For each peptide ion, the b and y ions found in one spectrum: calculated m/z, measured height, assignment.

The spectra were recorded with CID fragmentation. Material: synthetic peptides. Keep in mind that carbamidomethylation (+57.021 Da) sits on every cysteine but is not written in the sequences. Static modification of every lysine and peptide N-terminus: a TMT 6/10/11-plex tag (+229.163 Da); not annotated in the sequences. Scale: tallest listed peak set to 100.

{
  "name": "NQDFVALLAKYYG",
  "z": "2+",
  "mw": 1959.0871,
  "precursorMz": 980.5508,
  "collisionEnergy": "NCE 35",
  "peaks": {"344.213": [2, "b1"], "402.166": [1, "y3"], "472.272": [4, "b2"], "564.337": [4, "y8++"], "587.299": [35, "b3"], "613.871": [2, "y9++"], "687.405": [1, "y10++"], "734.367": [19, "b4"], "744.919": [4, "y11++"], "759.424": [20, "y4"], "779.971": [36, "b10++"], "808.948": [6, "y12++"], "830.461": [16, "y5"], "833.435": [18, "b5"], "861.503": [29, "b11++"], "904.473": [16, "b6"], "943.035": [100, "b12++"], "943.545": [58, "y6"], "1017.557": [12, "b7"], "1056.629": [8, "y7"], "1127.666": [21, "y8"], "1130.641": [13, "b8"], "1201.678": [8, "b9"], "1226.735": [8, "y9"], "1373.803": [21, "y10"], "1488.830": [6, "y11"], "1616.889": [2, "y12"]}
}

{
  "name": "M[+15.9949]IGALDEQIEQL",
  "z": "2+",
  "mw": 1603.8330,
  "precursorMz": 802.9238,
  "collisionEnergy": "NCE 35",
  "peaks": {"260.160": [16, "y2"], "377.206": [12, "b1"], "389.203": [25, "y3"], "490.290": [91, "b2"], "502.287": [12, "y4"], "547.311": [16, "b3"], "618.348": [34, "b4"], "630.346": [25, "y5"], "731.432": [94, "b5"], "759.388": [47, "y6"], "846.459": [37, "b6"], "874.415": [22, "y7"], "975.502": [66, "b7"], "987.499": [9, "y8"], "1058.536": [3, "y9"], "1103.560": [100, "b8"], "1115.558": [12, "y10"], "1216.645": [100, "b9"], "1228.642": [6, "y11"], "1345.687": [53, "b10"]}
}

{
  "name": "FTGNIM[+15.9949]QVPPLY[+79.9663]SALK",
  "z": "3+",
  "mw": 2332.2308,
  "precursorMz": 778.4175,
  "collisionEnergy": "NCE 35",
  "peaks": {"376.276": [6, "y1"], "377.239": [2, "b1"], "489.360": [3, "y2"], "550.801": [3, "y7++"], "560.397": [1, "y3"], "599.328": [100, "y8++"], "647.429": [5, "y4"], "648.862": [4, "y9++"], "649.351": [3, "b4"], "712.891": [4, "y10++"], "762.435": [6, "b5"], "909.470": [1, "b6"], "979.007": [1, "y15++"], "1037.529": [1, "b7"], "1100.595": [1, "y7"], "1136.597": [47, "b8"], "1197.648": [9, "y8"]}
}

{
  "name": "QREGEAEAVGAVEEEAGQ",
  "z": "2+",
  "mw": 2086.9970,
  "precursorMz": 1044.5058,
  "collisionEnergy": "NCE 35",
  "peaks": {"358.229": [3, "b1"], "404.178": [1, "y4"], "514.330": [4, "b2"], "533.220": [2, "y5"], "600.315": [5, "b9++"], "628.825": [9, "b10++"], "643.372": [7, "b3"], "662.263": [5, "y6"], "664.344": [19, "b11++"], "700.394": [3, "b4"], "713.878": [10, "b12++"], "761.331": [3, "y7"], "778.399": [41, "b13++"], "829.437": [22, "b5"], "842.921": [43, "b14++"], "889.390": [8, "y9"], "900.474": [8, "b6"], "907.442": [100, "b15++"], "942.960": [49, "b16++"], "971.471": [67, "b17++"], "988.458": [5, "y10"], "1029.516": [22, "b7"], "1059.495": [2, "y11"], "1100.553": [17, "b8"], "1199.622": [48, "b9"], "1256.643": [9, "b10"], "1259.575": [3, "y13"], "1327.680": [20, "b11"], "1426.749": [26, "b12"], "1445.639": [2, "y15"], "1555.791": [12, "b13"], "1574.682": [1, "y16"], "1684.834": [6, "b14"], "1730.783": [4, "y17"], "1813.877": [4, "b15"], "1884.914": [1, "b16"], "1941.935": [3, "b17"]}
}

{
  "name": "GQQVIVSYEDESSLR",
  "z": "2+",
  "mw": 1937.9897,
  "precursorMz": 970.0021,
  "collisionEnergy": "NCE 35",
  "peaks": {"288.203": [3, "y2"], "375.235": [2, "y3"], "415.250": [16, "b2"], "418.193": [2, "y7++"], "462.267": [31, "y4"], "499.725": [2, "y8++"], "543.309": [60, "b3"], "591.310": [84, "y5"], "642.377": [64, "b4"], "698.851": [2, "y12++"], "706.337": [31, "y6"], "755.461": [85, "b5"], "826.910": [2, "y14++"], "835.379": [11, "y7"], "854.530": [72, "b6"], "941.562": [34, "b7"], "998.443": [19, "y8"], "1085.475": [80, "y9"], "1104.625": [8, "b8"], "1184.543": [67, "y10"], "1233.668": [34, "b9"], "1297.627": [68, "y11"], "1348.695": [100, "b10"], "1396.695": [34, "y12"], "1477.737": [28, "b11"], "1524.754": [10, "y13"], "1564.769": [4, "b12"], "1651.801": [5, "b13"], "1652.813": [5, "y14"], "1764.885": [9, "b14"]}
}

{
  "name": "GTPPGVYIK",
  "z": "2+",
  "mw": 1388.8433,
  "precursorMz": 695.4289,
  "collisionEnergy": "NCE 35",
  "peaks": {"287.192": [14, "b1"], "376.276": [33, "y1"], "388.239": [55, "b2"], "453.287": [7, "y6++"], "489.360": [16, "y2"], "501.813": [80, "y7++"], "639.366": [4, "b5"], "652.423": [33, "y3"], "738.435": [14, "b6"], "751.492": [4, "y4"], "808.513": [11, "y5"], "901.498": [12, "b7"], "905.566": [20, "y6"], "1002.619": [100, "y7"], "1014.582": [19, "b8"], "1103.666": [6, "y8"]}
}

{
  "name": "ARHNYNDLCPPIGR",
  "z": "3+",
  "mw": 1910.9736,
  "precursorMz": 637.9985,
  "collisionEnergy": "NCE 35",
  "peaks": {"232.140": [1, "y2"], "270.169": [3, "y5++"], "297.687": [1, "b3++"], "301.207": [1, "b1"], "345.224": [2, "y3"], "350.184": [1, "y6++"], "354.709": [3, "b4++"], "436.240": [2, "b5++"], "442.277": [4, "y4"], "457.308": [3, "b2"], "493.262": [14, "b6++"], "521.261": [3, "y9++"], "539.330": [30, "y5"], "550.775": [100, "b7++"], "594.367": [6, "b3"], "602.793": [11, "y10++"], "607.317": [21, "b8++"], "659.814": [3, "y11++"], "687.333": [24, "b9++"], "699.361": [12, "y6"], "708.410": [2, "b4"], "728.344": [4, "y12++"], "735.859": [4, "b10++"], "784.385": [4, "b11++"], "806.394": [1, "y13++"], "812.445": [41, "y7"], "840.928": [4, "b12++"], "869.438": [10, "b13++"], "871.474": [2, "b5"], "927.472": [4, "y8"], "1041.515": [3, "y9"], "1100.543": [2, "b7"], "1204.578": [1, "y10"]}
}

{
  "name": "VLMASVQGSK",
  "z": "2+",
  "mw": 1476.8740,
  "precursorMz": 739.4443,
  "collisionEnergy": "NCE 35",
  "peaks": {"329.239": [51, "b1"], "376.276": [36, "y1"], "442.323": [54, "b2"], "463.308": [13, "y2"], "518.787": [3, "y8++"], "520.329": [52, "y3"], "573.363": [47, "b3"], "575.329": [12, "y9++"], "644.400": [44, "b4"], "648.388": [48, "y4"], "731.432": [100, "b5"], "747.456": [14, "y5"], "830.501": [15, "b6"], "834.488": [42, "y6"], "905.525": [40, "y7"], "958.559": [16, "b7"], "1015.581": [2, "b8"], "1036.566": [24, "y8"], "1102.613": [7, "b9"], "1149.650": [20, "y9"]}
}